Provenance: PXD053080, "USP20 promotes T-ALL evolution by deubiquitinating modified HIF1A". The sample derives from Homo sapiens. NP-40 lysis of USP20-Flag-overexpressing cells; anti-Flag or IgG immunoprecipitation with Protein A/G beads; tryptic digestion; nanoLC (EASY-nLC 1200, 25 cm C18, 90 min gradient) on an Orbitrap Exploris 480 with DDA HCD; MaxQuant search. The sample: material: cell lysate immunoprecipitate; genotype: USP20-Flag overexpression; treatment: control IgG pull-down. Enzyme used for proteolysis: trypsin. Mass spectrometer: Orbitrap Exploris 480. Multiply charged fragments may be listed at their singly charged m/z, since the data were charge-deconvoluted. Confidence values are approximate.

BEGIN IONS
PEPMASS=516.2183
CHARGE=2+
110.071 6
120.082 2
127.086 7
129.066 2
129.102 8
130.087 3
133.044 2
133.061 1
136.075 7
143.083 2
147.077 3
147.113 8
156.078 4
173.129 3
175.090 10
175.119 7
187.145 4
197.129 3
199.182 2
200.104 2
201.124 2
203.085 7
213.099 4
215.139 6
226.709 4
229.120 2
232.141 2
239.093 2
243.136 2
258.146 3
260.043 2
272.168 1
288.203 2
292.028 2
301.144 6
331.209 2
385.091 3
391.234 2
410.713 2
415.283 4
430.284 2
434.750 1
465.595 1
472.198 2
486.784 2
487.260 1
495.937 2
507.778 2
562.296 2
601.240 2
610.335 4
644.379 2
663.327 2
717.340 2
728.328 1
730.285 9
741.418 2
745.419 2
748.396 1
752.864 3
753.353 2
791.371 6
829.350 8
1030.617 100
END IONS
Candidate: AMVEEMQGH
Est. probability: 99%
Next best: nothing close
Modifications: none
Elemental formula: C41H66N12O15S2
Calculated mass: 1030.4212 Da
Matched intensity: 17%
Cleavages seen: 6 of 8
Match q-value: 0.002
From protein: Transducin beta-like protein 2 (TBL2, Q9Y4P3)
Species: Homo sapiens
Observed mass: 1030.422 Da
Termini: one end was not made by the enzyme
Peak identities: {"immonium H": 110.071, "y1": 156.078, "a2": 175.090, "b2": 203.085, "y2": 213.099, "y4": 472.198, "y5": 601.240, "y6": 730.285, "y7": 829.350}